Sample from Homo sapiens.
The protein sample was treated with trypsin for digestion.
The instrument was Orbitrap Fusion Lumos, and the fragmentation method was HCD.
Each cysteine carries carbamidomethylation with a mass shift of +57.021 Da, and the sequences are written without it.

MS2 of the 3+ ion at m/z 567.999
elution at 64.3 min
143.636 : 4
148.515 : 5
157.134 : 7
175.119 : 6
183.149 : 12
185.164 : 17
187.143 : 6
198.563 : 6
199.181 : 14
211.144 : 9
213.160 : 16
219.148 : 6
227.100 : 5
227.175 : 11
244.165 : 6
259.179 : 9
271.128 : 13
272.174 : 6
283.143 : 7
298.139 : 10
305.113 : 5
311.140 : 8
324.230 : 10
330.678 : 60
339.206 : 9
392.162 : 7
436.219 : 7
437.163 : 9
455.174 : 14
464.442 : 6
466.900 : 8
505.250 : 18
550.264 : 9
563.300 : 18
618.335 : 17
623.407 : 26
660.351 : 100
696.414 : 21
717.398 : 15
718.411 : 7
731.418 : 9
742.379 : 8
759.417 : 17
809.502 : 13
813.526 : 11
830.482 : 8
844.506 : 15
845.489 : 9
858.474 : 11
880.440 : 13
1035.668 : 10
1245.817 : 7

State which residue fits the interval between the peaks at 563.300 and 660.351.
The gap equals 97.051 and corresponds to proline (P), which has a residue mass of 97.053.

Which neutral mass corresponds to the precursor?
M = (m/z − 1.00728) × 3 = 1700.975 Da.

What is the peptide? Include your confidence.
- LLPM[Oxidation]FIIVVPGMISR (0.99)

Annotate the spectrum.
y_1 = 175.12 | y_5 = 563.30 | y_6 = 660.35 | y_6++ = 330.68 | y_7 = 759.42 | y_8 = 858.47 | b_2 = 227.18 | b_3 = 324.23 | b_5 = 618.34 | b_6 = 731.42 | b_7 = 844.51 | y_7-NH3 = 742.38 | a_2 = 199.18 | int LP-CO = 183.15 | int IV-CO = 185.16 | int LP = 211.14 | int IV = 213.16 | int PM[Oxidation]F = 392.16 | int LPM[Oxidation]F = 505.25 | int PM[Oxidation]FIIV = 717.40